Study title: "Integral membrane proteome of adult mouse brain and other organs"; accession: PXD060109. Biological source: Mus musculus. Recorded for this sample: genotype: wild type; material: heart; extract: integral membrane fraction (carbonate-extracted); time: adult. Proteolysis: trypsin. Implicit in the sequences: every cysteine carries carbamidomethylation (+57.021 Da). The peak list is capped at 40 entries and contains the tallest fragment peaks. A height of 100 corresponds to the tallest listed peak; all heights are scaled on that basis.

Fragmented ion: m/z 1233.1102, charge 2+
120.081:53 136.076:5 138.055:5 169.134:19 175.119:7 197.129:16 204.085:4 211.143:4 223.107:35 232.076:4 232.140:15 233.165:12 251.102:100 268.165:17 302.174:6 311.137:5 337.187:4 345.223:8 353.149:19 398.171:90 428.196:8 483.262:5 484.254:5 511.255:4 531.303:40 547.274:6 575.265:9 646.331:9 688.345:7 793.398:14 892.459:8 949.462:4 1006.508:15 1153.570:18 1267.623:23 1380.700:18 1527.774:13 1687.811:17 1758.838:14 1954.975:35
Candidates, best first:
#1 SYFIPVACFLNFNVFDWLGR (high)
Formula: C120H165N27O28S
Precursor error: +0.8 ppm
Share of listed intensity explained: 91%
Bond coverage: 17 of 19
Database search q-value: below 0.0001
From protein: Equilibrative nucleoside transporter 1 (Slc29a1, Q9JIM1)
Protein positions: 326-345
Taxon: Mus musculus
Neutral mass: 2464.206 Da
Stretches of unproven order: S1-Y2, P5-V6
Peak annotations:
120.081 53 imm(F)
136.076 5 imm(Y)
138.055 5 ?
169.134 19 int(PV-CO)
175.119 7 y1
197.129 16 int(PV)
204.085 4 ?
211.143 4 int(IP)
223.107 35 a2
232.076 4 int(AC)
232.140 15 y2
233.165 12 ?
251.102 100 b2
268.165 17 int(PVA)
302.174 6 ?
311.137 5 int(YF)
337.187 4 ?
345.223 8 y3
353.149 19 ?
398.171 90 b3
428.196 8 int(PVAC)
483.262 5 a4
484.254 5 ?
511.255 4 b4
531.303 40 y4
547.274 6 ?
575.265 9 int(PVACF)
646.331 9 y5
688.345 7 int(PVACFL)
793.398 14 y6
892.459 8 y7
949.462 4 ?
1006.508 15 y8
1153.570 18 y9
1267.623 23 y10
1380.700 18 y11
1527.774 13 y12
1687.811 17 y13
1758.838 14 y14
1954.975 35 y16